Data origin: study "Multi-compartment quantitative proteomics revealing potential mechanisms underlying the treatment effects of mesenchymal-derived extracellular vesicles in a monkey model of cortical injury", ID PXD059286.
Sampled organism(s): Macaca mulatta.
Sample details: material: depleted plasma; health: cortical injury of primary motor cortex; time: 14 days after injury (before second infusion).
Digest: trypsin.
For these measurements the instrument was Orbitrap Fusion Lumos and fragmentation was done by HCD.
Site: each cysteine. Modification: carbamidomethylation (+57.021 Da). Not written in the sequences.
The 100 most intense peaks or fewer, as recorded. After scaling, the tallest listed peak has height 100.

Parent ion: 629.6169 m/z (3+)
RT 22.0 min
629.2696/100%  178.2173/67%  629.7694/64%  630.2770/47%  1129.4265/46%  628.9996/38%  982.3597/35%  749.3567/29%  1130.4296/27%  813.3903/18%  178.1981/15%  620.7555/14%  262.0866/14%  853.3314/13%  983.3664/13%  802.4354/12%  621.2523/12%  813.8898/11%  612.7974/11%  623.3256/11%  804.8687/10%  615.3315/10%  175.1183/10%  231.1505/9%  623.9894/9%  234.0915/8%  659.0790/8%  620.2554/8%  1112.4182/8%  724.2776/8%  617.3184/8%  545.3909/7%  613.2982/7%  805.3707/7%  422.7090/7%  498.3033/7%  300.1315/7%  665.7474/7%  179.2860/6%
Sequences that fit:
- TCQSWSSM[Oxidation]TPHQHKR, 90%
PTMs: oxidation on M8 | Formula: C77H119N27O25S2 | Calculated monoisotopic mass: 1885.8312 Da | Error: -1.2 ppm | Intensity explained: 19% | Bond coverage: 6 of 14 | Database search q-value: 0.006 | Protein: Apolipoprotein(a) (LPA, P14417) | Residues: 1088-1102 | Taxon: Macaca mulatta | Observed mass: 1885.829 Da
What each peak is: 175.1183 -> y1, 234.0915 -> a2, 262.0866 -> b2, 612.7974 -> y10^2, 613.2982 -> y10^2 isotope, 724.2776 -> b12^2, 749.3567 -> y12^2, 802.4354 -> y6, 804.8687 -> y13-17^2, 805.3707 -> y13-17^2 isotope, 813.3903 -> y13^2, 813.8898 -> y13^2 isotope